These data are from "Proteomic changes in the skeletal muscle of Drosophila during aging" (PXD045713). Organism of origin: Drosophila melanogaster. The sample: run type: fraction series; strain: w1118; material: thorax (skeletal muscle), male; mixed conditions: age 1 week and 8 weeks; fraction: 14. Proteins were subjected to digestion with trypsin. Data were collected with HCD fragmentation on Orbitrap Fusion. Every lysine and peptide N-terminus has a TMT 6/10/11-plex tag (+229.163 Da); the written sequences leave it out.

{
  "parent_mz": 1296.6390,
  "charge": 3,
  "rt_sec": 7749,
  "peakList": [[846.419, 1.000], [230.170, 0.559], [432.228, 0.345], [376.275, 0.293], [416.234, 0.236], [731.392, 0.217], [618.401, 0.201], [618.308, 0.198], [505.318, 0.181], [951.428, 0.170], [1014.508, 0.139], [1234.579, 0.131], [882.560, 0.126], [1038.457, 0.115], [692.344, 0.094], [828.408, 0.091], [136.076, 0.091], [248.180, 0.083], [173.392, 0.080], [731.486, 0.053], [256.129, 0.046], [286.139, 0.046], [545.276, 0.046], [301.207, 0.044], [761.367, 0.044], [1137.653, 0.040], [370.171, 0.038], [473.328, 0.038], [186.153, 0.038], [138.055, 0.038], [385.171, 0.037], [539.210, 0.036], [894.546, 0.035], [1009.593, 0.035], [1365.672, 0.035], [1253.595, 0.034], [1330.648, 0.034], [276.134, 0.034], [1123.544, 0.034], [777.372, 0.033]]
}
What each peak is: 376.275 -> y1, 505.318 -> y2, 618.401 -> y3, 731.486 -> y4, 894.546 -> y5, 301.207 -> b1, 416.234 -> b2, 545.276 -> b3, 692.344 -> b4, 951.428 -> b7, 1038.457 -> b8, 1365.672 -> b11, 761.367 -> b5-18, 1234.579 -> b10-18, 539.210 -> internal-PPNDD, 136.076 -> imm. Y, 230.170 -> whole tag
ID: ADEFSGDSLTLYWNPPNDDGGSAIQNYIIEK (highly likely)
PTMs: only the fixed ones; Bond coverage: 12 of 30; Protein: Bent, isoform F (bt, D1YSG0); Residues: 6662-6692